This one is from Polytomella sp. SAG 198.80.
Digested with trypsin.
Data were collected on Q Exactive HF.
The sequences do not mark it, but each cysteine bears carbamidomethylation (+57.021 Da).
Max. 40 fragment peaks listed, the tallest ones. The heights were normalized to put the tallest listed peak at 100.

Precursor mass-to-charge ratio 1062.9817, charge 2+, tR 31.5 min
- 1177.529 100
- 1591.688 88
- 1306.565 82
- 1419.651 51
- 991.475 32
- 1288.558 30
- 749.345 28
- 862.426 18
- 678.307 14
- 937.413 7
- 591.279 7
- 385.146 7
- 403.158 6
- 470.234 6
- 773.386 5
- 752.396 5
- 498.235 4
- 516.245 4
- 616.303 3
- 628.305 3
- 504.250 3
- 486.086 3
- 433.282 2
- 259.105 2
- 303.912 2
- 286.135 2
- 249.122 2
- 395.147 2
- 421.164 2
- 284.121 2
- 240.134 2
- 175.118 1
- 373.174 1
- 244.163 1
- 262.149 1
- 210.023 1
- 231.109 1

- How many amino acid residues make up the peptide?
  21 residues in total.

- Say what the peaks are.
  * 175.118 = y1
* 249.122 = a2
* 259.105 = b2-H2O
* 262.149 = y2
* 286.135 = int(IGD)
* 373.174 = y3-NH3
* 403.158 = b4-H2O
* 421.164 = b4
* 504.250 = y5
* 516.245 = b5-H2O
* 591.279 = b6
* 678.307 = y7
* 749.345 = y8
* 862.426 = y9
* 991.475 = y10
* 1177.529 = y12
* 1288.558 = y13-H2O
* 1306.565 = y13
* 1419.651 = y14
* 1591.688 = y16

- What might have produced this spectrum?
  {"EFGSIGDIEN[Deamidated]AEIASSGGQSR": 0.95}